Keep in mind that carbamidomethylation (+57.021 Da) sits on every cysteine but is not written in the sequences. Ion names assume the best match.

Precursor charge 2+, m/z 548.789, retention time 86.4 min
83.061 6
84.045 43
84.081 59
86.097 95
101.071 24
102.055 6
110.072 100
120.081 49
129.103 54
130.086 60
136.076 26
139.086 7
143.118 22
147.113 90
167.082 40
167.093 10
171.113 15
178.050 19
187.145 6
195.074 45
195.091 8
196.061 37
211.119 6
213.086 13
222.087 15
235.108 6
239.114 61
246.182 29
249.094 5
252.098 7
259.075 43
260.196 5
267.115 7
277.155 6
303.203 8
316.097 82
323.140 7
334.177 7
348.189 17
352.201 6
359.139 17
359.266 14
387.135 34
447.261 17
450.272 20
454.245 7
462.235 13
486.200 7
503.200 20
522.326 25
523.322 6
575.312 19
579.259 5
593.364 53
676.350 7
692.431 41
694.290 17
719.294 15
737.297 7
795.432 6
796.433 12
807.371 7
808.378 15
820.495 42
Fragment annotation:
y1 +K: 147.11
y2 +V: 246.18
y3 +L: 359.27
y4 +Y: 522.33
y5 +A: 593.36
y6 +V: 692.43
y8 +GA: 820.50
y1-18: 129.10
y1-17: 130.09
b2-64: 213.09
b2-18: 259.08
b3-18: 316.10
b4-18: 387.14
b5-18: 486.20
a1: 102.06
a2: 249.09
internal-AV-28: 143.12
internal-AV: 171.11
internal-AY: 235.11
internal-YL: 277.16
internal-VAY: 334.18
internal-AYL: 348.19
internal-VAYL: 447.26
imm. E-18: 84.05
imm. K-17: 84.08
imm. L/I: 86.10
imm. Y: 136.08
Best hit: EM[Oxidation]GAVAYLVK (confident)
Modified residues: oxidation on M2 | Backbone bonds with an ion: 7 of 9 | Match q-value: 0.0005 | Measured neutral mass: 1095.563 Da | Stretches of unproven order: E1-M2, G3-A4
Further peaks fit a co-eluting peptide: RACDFSVLDSDETK/3 at m/z 548.25, with b4 503.20, y5 579.26, y6 694.29, y7 807.37

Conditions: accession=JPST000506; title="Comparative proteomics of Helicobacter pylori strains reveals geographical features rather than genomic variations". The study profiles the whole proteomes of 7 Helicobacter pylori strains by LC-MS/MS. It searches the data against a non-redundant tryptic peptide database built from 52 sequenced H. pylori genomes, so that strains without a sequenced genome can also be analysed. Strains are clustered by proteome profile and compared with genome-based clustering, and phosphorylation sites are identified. The sample: organism: Helicobacter pylori. Protein digestion was performed with trypsin.